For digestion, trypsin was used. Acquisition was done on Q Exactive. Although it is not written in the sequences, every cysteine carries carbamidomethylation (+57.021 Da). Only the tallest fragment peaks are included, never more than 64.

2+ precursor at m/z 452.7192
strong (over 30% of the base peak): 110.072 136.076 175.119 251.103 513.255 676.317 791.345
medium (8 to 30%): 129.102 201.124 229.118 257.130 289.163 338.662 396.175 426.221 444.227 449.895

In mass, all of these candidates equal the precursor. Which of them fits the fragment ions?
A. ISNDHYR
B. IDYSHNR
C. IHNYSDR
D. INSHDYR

Best fit: B
Matched b and y ions: 4 for A, 10 for B, 3 for C and 3 for D.

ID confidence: confident
Interpreted peaks:
110.07	immonium H
136.08	immonium Y
175.12	y1
201.12	a2
229.12	b2
251.10	internal YS
257.13	y4 2+
289.16	y2
338.66	y5 2+
396.18	y6 2+
426.22	y3
513.26	y4
676.32	y5
791.35	y6